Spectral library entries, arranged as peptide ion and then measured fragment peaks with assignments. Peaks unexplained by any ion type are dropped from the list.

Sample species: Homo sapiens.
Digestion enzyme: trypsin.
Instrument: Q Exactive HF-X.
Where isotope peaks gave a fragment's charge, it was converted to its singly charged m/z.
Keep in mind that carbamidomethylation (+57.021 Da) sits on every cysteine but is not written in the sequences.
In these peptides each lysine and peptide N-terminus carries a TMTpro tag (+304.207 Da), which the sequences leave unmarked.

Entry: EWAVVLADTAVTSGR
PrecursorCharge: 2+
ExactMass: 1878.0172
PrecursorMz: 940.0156
data:
- [112.087, 13, "imm R-NH3"]
- [158.092, 6, "y1-NH3"]
- [175.119, 18, "y1"]
- [305.214, 22, "whole tag"]
- [403.194, 4, "y4-NH3"]
- [406.262, 11, "a1"]
- [420.221, 6, "y4"]
- [434.258, 36, "b1"]
- [590.327, 5, "y6"]
- [592.342, 6, "a2"]
- [620.338, 14, "b2"]
- [663.379, 5, "a3"]
- [673.363, 4, "b3-H2O"]
- [691.374, 100, "b3"]
- [790.443, 31, "b4"]
- [806.400, 7, "y8"]
- [877.439, 10, "y9"]
- [889.513, 26, "b5"]
- [990.521, 6, "y10"]
- [1002.596, 10, "b6"]
- [1073.632, 4, "b7"]
- [1089.591, 18, "y11"]
- [1188.661, 19, "b8"]
- [1259.695, 15, "y13"]
Reliability: 0.99

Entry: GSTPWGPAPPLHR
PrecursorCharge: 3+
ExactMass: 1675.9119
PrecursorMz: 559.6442
data:
- [110.072, 31, "imm H"]
- [141.102, 11, "int. PA-CO"]
- [155.082, 16, "int. GP"]
- [158.093, 3, "y1-NH3"]
- [159.092, 6, "imm W"]
- [169.097, 7, "int. PA"]
- [175.119, 28, "y1"]
- [226.119, 4, "int. GPA"]
- [256.144, 8, "int. PW-CO"]
- [284.140, 8, "int. PW"]
- [295.151, 4, "y2-NH3"]
- [305.214, 11, "whole tag"]
- [308.197, 3, "int. PPL"]
- [312.178, 8, "y2"]
- [341.161, 4, "int. PWG"]
- [362.237, 8, "b1"]
- [421.273, 3, "a2"]
- [425.262, 6, "y3"]
- [431.258, 5, "b2-H2O"]
- [445.256, 6, "int. PPLH"]
- [449.268, 16, "b2"]
- [505.289, 3, "y4-NH3"]
- [522.316, 45, "y4"]
- [532.306, 27, "b3-H2O"]
- [550.317, 66, "b3"]
- [602.341, 13, "y5-NH3"]
- [619.368, 100, "y5"]
- [690.405, 13, "y6"]
- [787.458, 36, "y7"]
- [805.454, 9, "a5"]
- [827.454, 3, "y8-NH3"]
- [833.449, 6, "b5"]
- [844.480, 34, "y8"]
- [862.476, 4, "a6"]
- [890.471, 16, "b6"]
- [1030.560, 8, "y9"]
Reliability: 0.99

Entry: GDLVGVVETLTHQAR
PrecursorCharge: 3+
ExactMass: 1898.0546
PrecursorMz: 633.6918
data:
- [110.072, 25, "imm H"]
- [157.097, 3, "int. VG"]
- [175.119, 18, "y1"]
- [201.123, 4, "int. DL-CO"]
- [213.087, 7, "int. ET-H2O"]
- [229.118, 8, "int. DL"]
- [231.097, 3, "int. ET"]
- [239.114, 4, "int. TH"]
- [246.156, 5, "y2"]
- [266.125, 5, "int. HQ"]
- [305.214, 10, "whole tag"]
- [374.215, 6, "y3"]
- [477.263, 43, "b2"]
- [511.273, 25, "y4"]
- [562.354, 6, "a3"]
- [590.348, 69, "b3"]
- [612.321, 29, "y5"]
- [689.416, 31, "b4"]
- [725.406, 15, "y6"]
- [746.437, 100, "b5"]
- [817.512, 9, "a6"]
- [826.453, 17, "y7"]
- [827.456, 20, "b13²⁺"]
- [845.506, 35, "b6"]
- [937.487, 4, "y8-H2O"]
- [955.496, 21, "y8"]
- [1054.563, 36, "y9"]
- [1153.633, 4, "y10"]
- [1210.653, 19, "y11"]
Reliability: 0.99

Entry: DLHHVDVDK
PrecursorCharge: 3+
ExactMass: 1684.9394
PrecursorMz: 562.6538
data:
- [110.072, 100, "imm H"]
- [209.140, 10, "int. HV-CO"]
- [237.135, 6, "int. HV"]
- [275.125, 2, "int. HH"]
- [305.214, 8, "whole tag"]
- [352.162, 3, "int. HVD"]
- [420.242, 22, "b1"]
- [451.321, 22, "y1"]
- [505.332, 4, "a2"]
- [533.327, 21, "b2"]
- [566.347, 9, "y2"]
- [642.391, 17, "a3"]
- [665.416, 7, "y3"]
- [670.386, 43, "b3"]
- [779.449, 9, "a4"]
- [780.444, 14, "y4"]
- [807.444, 10, "b4"]
- [879.513, 7, "y5"]
- [906.510, 2, "b5"]
- [1016.571, 5, "y6"]
- [1021.539, 7, "b6"]
Reliability: 0.99